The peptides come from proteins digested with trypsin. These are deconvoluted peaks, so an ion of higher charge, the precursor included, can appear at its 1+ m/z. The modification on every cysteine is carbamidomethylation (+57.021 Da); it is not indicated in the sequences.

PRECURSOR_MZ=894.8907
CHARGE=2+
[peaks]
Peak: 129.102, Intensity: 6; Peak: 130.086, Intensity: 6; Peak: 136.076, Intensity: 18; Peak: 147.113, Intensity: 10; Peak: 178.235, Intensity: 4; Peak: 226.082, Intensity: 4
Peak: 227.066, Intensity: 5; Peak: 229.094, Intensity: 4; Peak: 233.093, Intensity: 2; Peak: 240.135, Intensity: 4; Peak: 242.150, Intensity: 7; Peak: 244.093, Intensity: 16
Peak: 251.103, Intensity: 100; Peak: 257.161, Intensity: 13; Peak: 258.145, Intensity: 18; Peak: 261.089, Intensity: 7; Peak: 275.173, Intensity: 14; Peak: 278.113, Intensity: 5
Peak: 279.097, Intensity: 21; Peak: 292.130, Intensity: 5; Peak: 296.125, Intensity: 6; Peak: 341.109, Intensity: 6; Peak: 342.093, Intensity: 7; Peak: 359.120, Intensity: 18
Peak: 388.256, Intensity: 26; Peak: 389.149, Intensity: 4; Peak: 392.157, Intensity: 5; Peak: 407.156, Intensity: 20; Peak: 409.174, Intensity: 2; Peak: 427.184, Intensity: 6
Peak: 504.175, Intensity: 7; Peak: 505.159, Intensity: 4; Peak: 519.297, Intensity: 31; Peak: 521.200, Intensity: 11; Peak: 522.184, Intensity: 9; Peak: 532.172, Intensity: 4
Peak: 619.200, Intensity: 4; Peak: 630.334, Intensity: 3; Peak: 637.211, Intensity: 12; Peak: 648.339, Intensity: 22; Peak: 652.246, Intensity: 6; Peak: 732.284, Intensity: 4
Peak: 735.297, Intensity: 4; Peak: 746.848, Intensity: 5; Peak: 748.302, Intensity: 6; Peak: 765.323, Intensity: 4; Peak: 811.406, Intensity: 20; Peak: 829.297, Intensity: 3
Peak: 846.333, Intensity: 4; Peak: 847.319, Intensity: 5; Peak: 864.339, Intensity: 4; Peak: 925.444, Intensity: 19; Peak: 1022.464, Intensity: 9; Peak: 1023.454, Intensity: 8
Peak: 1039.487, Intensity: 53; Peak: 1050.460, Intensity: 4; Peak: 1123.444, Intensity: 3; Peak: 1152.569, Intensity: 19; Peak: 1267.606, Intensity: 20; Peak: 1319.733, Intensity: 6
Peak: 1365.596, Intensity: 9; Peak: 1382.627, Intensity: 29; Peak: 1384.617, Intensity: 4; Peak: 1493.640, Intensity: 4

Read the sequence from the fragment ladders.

Precursor m/z 894.8907, charge 2+, neutral mass 1787.767 Da.

The y ions, taken from the C-terminus, build up from water plus a proton (19.018):
y1 147.113: +128.095 = K
y2 275.173: +128.060 = Q
y3 388.256: +113.083 = L/I
y4 519.297: +131.041 = M
y5 648.339: +129.042 = E
y6 811.406: +163.067 = Y
y7 925.444: +114.038 = N
y8 1039.487: +114.043 = N
y9 1152.569: +113.082 = L/I
y10 1267.606: +115.037 = D
y11 1382.627: +115.021 = D
MH+ - last y ion: 406.15 = a stretch of undetermined residues

We read the b series from the N-terminus, starting from a proton (1.007):
b2 279.097: +278.090 = a gap that fits D + Y, or F + M, or M + M(+15.99) (order open)
b3 407.156: +128.059 = Q
b4 522.184: +115.028 = D
b5 637.211: +115.027 = D
b7 864.339: +227.128 = a gap that fits A + R, or L/I + N, or Q + V (order open)

Partial sequence: {278.090}QDDLNNYEMLQK. Read L as L or I.

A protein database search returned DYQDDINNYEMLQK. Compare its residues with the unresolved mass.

Gap 278.090 -> DY (278.090)
The whole peptide comes to 1787.767 Da, against 1787.767 measured.

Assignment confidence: 99%
Annotation: 251.103 (a2), 1039.487 (y8), 519.297 (y4), 1382.627 (y11), 388.256 (y3), 648.339 (y5), 279.097 (b2), 1267.606 (y10), 811.406 (y6), 407.156 (b3), 925.444 (y7), 1152.569 (y9), 258.145 (y2-NH3), 359.120 (internal QDD), 136.076 (imm. Y), 244.093 (internal QD), 275.173 (y2), 257.161 (y2-H2O), 637.211 (b5), 521.200 (internal NNYE), 147.113 (y1), 1365.596 (y11-NH3), 522.184 (b4), 1022.464 (y8-NH3), 242.150 (internal LQ), 261.089 (b2-H2O), 504.175 (b4-H2O), 129.102 (y1-H2O), 130.086 (y1-NH3), 292.130 (internal YQ), 847.319 (b7-NH3), 746.848 (y12-H2O²⁺), 278.113 (internal NY), 392.157 (internal NNY), 846.333 (b7-H2O), 732.284 (b6-H2O), 229.094 (internal NN), 864.339 (b7), 389.149 (b3-H2O), 619.200 (b5-H2O), 505.159 (b4-NH3), 630.334 (y5-H2O), 1123.444 (b9-H2O)